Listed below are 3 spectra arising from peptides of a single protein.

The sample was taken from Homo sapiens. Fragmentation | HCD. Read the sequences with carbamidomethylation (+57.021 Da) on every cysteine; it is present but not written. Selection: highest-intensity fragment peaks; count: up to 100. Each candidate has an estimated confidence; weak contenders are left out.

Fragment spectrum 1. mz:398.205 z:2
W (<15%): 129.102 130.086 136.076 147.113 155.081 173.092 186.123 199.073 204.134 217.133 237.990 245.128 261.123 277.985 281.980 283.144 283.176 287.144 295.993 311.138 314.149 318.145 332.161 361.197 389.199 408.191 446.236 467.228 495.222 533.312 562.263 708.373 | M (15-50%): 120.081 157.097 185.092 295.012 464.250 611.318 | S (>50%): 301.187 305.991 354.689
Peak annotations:
mz,ion
301.187,y3
354.689,y6^2
157.097,a2
611.318,y5
464.250,y4
120.081,imm(F)
185.092,b2
217.133,internal PF-CO
204.134,y2
129.102,y1-H2O
245.128,internal PF
147.113,y1
283.144,internal FY-CO
332.161,b3
408.191,internal PFY
283.176,y3-H2O
130.086,y1-NH3
314.149,b3-H2O
708.373,y6
136.076,imm(Y)
446.236,y4-H2O
311.138,internal FY
562.263,internal PFYPG
186.123,y2-H2O
467.228,a4
155.081,internal PG
318.145,internal YPG
495.222,b4
261.123,internal YP
389.199,precursor-H2O^2
Peptide call: SPFYPGK
Chance of being right: 99%

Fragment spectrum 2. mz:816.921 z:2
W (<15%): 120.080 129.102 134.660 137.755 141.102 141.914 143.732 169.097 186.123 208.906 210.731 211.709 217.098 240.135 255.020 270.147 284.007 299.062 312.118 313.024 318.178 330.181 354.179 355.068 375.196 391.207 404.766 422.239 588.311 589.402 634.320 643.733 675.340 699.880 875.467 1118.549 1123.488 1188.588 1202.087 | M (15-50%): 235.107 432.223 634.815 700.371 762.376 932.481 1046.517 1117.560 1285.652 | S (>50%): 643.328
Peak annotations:
mz,ion
643.328,y16^2
1285.652,y16
762.376,y10
432.223,y6
634.815,y16-NH3^2
932.481,y12
1046.517,y13
1117.560,y14
235.107,b2
675.340,y9
169.097,internal PA
1188.588,y15
330.181,b3-H2O
588.311,y8
634.320,y16-H2O^2
240.135,internal PAA
875.467,y11
375.196,y5
699.880,y17^2
129.102,y1-H2O
120.080,imm(F)
217.098,b2-H2O
354.179,internal PAAN
318.178,y4
141.102,internal PA-CO
186.123,y2-H2O
Peptide call: FSLPAANGLSSGVGGGGGK
Chance of being right: 99%

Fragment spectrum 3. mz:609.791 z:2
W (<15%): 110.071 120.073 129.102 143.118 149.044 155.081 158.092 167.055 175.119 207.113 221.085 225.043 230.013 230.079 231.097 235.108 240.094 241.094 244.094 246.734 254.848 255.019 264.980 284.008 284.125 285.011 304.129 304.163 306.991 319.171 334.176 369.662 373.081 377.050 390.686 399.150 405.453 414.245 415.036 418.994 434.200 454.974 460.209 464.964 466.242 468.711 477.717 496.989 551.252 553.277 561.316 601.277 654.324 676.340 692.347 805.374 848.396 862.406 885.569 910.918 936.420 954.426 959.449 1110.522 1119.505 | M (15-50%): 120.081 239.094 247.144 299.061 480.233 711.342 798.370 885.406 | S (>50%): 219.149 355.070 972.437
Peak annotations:
mz,ion
972.437,y10
219.149,a2
120.081,imm(F)
885.406,y9
247.144,b2
711.342,y7
798.370,y8
553.277,y5
954.426,y10-H2O
654.324,y6
1119.505,y11
235.108,internal FS
466.242,y4
334.176,b3
390.686,y8-H2O^2
551.252,y11-H2O^2
175.119,y1
319.171,y3
477.717,y10-H2O^2
434.200,y9-H2O^2
601.277,precursor-NH3^2
207.113,internal FS-CO
158.092,y1-NH3
Peptide call: VFSSSGTSFSGR
Chance of being right: 99%

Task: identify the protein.
Nuclear pore complex protein Nup153 (NUP153, P49790).

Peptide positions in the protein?
SPFYPGK (257-263), FSLPAANGLSSGVGGGGGK (430-448), VFSSSGTSFSGR (1454-1465).

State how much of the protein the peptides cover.
In residues: 38 of 1475, or 3%.